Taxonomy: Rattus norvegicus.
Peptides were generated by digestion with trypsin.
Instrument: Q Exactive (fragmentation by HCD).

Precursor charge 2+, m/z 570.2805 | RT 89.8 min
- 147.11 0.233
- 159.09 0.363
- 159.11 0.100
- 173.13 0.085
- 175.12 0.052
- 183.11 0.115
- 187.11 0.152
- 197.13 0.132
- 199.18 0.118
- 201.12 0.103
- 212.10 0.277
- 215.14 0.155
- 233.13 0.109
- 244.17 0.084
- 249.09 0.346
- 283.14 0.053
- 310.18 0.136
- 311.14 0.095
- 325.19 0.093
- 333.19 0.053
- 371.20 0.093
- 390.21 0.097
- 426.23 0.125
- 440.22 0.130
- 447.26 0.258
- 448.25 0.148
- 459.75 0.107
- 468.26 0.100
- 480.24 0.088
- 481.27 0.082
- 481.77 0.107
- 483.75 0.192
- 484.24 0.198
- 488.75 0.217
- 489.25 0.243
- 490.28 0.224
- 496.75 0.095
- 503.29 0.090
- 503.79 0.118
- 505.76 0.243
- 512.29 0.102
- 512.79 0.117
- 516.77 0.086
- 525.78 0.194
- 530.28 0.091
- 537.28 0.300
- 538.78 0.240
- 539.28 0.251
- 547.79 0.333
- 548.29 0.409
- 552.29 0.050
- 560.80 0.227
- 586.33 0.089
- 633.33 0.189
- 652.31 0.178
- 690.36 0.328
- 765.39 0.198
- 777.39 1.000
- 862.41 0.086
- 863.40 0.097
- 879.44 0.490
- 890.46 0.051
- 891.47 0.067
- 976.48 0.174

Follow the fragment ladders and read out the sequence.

The precursor sits at m/z 570.2805 with charge 2+, so the neutral mass is 1138.546 Da.

For the y series, read from the C-terminus and start from water plus a proton (19.018):
y1 147.11: +128.09 = K
y2 333.19: +186.08 = W
y3 390.21: +57.02 = G
y4 537.28: +147.07 = F
y5 652.31: +115.03 = D
y6 765.39: +113.08 = L/I
y7 879.44: +114.05 = N
y8 976.48: +97.04 = P
The whole peptide (MH+) lies 163.07 above the last y ion, matching Y

Record: peptide YPNLDFGWK, matched; mass 1138.545 Da, calculated. Telling L from I takes more than these masses.

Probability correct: 99%
Fragment annotation: 147.11: y1; 159.09: immonium W; 233.13: a2; 325.19: internal PNL; 333.19: y2; 390.21: y3; 440.22: y7(2+); 480.24: y8-17(2+); 488.75: y8(2+); 489.25: y8(2+) iso1; 537.28: y4; 652.31: y5; 765.39: y6; 862.41: y7-17; 879.44: y7; 976.48: y8